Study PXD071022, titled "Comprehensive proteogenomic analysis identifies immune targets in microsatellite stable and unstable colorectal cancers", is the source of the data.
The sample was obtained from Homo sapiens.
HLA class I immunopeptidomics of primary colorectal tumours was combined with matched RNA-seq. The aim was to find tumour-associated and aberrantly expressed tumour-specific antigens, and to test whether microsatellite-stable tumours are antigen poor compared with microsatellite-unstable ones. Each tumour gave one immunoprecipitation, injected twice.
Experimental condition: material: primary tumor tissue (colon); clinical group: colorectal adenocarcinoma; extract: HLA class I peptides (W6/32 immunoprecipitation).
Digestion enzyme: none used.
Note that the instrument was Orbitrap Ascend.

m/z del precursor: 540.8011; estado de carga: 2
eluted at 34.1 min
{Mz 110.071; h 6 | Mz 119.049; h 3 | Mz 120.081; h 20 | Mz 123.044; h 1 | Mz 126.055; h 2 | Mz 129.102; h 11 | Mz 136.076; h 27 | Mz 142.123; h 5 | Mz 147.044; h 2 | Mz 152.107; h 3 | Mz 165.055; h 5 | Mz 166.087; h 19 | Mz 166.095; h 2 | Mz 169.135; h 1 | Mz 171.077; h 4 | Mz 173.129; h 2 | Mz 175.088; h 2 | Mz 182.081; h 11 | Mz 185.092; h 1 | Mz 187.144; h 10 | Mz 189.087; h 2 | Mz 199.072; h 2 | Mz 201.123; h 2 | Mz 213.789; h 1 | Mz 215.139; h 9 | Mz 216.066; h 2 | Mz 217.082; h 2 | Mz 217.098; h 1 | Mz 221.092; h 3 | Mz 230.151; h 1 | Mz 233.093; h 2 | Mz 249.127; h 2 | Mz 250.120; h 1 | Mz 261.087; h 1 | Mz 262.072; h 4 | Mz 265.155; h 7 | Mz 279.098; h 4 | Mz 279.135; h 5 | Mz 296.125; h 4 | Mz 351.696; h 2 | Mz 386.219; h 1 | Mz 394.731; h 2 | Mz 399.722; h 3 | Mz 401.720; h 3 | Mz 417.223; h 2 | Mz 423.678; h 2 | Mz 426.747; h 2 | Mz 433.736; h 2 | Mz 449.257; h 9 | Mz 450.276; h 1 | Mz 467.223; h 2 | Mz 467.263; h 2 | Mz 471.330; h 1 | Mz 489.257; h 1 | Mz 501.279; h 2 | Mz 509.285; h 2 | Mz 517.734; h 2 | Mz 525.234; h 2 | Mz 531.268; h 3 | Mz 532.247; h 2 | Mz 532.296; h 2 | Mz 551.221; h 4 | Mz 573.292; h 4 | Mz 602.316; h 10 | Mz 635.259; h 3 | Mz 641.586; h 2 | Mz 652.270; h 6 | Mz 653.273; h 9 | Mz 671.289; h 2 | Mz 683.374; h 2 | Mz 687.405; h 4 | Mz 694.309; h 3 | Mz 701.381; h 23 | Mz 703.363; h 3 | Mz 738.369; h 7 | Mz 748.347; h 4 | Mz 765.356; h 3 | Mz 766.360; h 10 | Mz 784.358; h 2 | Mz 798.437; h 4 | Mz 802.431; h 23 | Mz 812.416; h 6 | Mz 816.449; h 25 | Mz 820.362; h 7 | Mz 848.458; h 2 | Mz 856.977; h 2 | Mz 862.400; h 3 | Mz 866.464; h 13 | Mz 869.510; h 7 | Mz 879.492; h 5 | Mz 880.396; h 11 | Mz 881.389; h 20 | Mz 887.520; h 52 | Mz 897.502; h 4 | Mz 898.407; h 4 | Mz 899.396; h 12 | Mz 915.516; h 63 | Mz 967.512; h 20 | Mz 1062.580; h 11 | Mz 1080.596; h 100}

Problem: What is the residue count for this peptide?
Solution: Number of residues: 9.

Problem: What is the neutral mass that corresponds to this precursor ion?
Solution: From (m/z − 1.00728) × 2 we get 1079.588 Da.

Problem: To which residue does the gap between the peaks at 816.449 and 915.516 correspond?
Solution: The spacing comes out at 99.067. That corresponds to valine (V), residue mass 99.068.

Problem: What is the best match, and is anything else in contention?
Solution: LTKKSEEVF
Probability: 99%
Other possibilities: n/a

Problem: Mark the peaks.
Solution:
  120.081 Imm-F
  166.087 y1
  187.144 a2
  215.139 b2
  265.155 y2
  399.722 b7-H2O++
  433.736 y7++
  449.257 b8-H2O++
  471.330 b4
  687.405 b6
  738.369 y6
  798.437 b7-H2O
  816.449 b7
  848.458 y7-H2O
  866.464 y7
  887.520 a8
  897.502 b8-H2O
  915.516 b8
  967.512 y8
  1080.596 precursor

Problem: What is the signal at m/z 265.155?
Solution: The peak at m/z 265.155 is assigned to y2, which represents the last 2 residues (VF), charge 1+.

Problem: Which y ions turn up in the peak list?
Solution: y1, y2, y6, y7 and y8.

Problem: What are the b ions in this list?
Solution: b2, b4, b6, b7 and b8.

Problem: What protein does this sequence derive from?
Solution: Golgin subfamily B member 1 (GOLGB1, Q14789), residues 1332 to 1340.